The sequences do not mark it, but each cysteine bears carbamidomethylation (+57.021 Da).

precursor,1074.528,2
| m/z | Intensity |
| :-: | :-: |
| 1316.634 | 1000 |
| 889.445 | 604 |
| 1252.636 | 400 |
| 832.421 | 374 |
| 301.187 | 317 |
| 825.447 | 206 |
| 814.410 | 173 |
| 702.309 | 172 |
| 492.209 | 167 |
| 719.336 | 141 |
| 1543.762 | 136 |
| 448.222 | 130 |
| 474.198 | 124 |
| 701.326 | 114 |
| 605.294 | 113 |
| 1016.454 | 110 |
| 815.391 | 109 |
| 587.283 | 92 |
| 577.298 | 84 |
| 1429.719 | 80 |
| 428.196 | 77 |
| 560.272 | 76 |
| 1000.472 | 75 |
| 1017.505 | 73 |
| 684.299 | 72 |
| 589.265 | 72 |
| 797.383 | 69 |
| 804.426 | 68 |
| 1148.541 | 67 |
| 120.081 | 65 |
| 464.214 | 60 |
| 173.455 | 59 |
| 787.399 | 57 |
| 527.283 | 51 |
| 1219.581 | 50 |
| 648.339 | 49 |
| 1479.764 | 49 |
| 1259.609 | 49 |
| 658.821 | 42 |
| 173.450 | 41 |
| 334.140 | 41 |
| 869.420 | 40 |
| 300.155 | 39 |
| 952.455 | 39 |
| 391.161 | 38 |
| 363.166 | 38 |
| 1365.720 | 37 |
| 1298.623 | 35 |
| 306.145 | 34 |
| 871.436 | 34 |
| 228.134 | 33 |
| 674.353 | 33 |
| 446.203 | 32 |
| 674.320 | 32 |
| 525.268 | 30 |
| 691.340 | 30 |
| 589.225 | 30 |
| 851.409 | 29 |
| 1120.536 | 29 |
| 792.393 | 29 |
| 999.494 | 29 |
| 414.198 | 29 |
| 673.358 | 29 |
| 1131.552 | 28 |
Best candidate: TGFGEINLPAMQPGSSIM(+15.99)PGK
How sure: 99%
Other candidates: none found
Modified residues: oxidation on M18; Elemental formula: C93H150N24O30S2; Matched intensity: 87%; Cleavages seen: 14 of 20; Neutral mass: 2147.041 Da; Residues whose order the peaks leave open: T1-F3, G14-S15, S16-I17, P19-K21
Labelled peaks: imm F 120.08, internal IN 228.13, internal GEI 300.16, y3 301.19, b3 306.15, internal FGE 334.14, b4 363.17, internal GFGE 391.16, internal GEIN 414.20, internal PAMQ 428.20, y4 448.22, a5 464.21, b5-H2O 474.20, b5 492.21, a6 577.30, b6-H2O 587.28, internal PGSSIM(+15.99) 589.27, b6 605.29, y6 648.34, y13++ 658.82, a7 691.34, b7-H2O 701.33, b7-NH3 702.31, b7 719.34, y8 792.39, a8 804.43, b8-H2O 814.41, b8-NH3 815.39, y9-CH4SO 825.45, b8 832.42, y9-H2O 871.44, y9 889.45, y10-H2O 999.49, y10-NH3 1000.47, y10 1017.51, b11 1131.55, y11 1148.54, y12 1219.58, y13-CH4SO 1252.64, b12 1259.61, y13-H2O 1298.62, y13 1316.63, y14-CH4SO 1365.72, y14 1429.72, y15-CH4SO 1479.76, y15 1543.76

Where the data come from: Organisms in this study: Sulfurospirillum multivorans and Sulfurospirillum cavolei NBRC 109482. Experimental condition: material: cells; extract: crude extract, short SDS gel cleanup. The digest was prepared with trypsin. MS2 spectra: HCD, acquired on Orbitrap Fusion.